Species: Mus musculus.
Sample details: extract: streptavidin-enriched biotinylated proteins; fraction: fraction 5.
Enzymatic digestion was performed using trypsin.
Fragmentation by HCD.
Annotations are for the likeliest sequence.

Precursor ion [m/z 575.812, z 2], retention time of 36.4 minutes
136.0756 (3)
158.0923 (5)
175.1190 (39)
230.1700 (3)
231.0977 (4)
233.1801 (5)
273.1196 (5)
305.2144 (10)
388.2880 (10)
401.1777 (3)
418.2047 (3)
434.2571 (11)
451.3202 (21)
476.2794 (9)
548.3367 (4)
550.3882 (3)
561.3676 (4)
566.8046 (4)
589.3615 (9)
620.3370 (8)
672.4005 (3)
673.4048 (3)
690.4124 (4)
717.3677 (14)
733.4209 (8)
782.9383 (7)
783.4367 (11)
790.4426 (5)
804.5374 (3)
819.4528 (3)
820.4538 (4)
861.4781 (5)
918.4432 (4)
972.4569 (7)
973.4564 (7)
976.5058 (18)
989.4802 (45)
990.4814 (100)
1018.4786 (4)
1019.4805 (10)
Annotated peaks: 175.1190: y1 | 976.5058: b6 | 717.3677: y6 | 434.2571: b1 | 305.2144: intact tag | 620.3370: b2 | 733.4209: b3 | 861.4781: b5 | 790.4426: b4 | 273.1196: y2-NH3 | 158.0923: y1-NH3 | 566.8046: precursor-H2O++ | 401.1777: y4-NH3 | 418.2047: y4
First choice: [+304.2071]-EWLGADR
Confidence: 0.99
Also possible: none in contention
Modifications: a TMTpro tag on the N-terminus
Chemical formula: C45[13C]7H80N12[15N]2O15
Intensity explained: 32%
Bonds covered: 6 of 6
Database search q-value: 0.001
Cleavage: one end was not made by the enzyme